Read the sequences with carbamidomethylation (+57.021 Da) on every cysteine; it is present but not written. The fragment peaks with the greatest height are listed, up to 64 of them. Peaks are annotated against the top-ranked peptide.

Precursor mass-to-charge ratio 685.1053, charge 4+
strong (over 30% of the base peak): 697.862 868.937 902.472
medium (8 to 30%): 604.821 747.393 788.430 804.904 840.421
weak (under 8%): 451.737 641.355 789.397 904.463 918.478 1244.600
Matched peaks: {"y10++": 604.821, "y11++": 697.862, "y12++": 747.393, "y13++": 804.904, "y14++": 840.421, "y15++": 868.937, "y16++": 918.478, "b5+": 641.355, "b6+": 788.430, "b7+": 902.472, "b7++": 451.737, "y7-NH3+": 904.463}
Top candidate: ILREEFNVGADVWSVTSFNELRR
Probability correct: 0.90
Molecular formula: C122H189N35O37 | Calculated monoisotopic mass: 2736.3984 Da | Mass error: -2.3 ppm | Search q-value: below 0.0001 | From protein: Pyruvate dehydrogenase E1 component (aceE, Q88QZ5) | Protein positions: 737-759 | Order not fixed by the main ion series: I1-E5, S14-R23

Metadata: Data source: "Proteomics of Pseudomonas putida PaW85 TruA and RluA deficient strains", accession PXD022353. The specimen is from Pseudomonas putida KT2440. Experimental condition: strain: PaW85 (KT2440 isogenic); material: whole cells; genotype: wild type; medium: M9 glucose + casamino acids; time: mid-log phase. Proteins were subjected to digestion with trypsin. The data come from LTQ Orbitrap XL.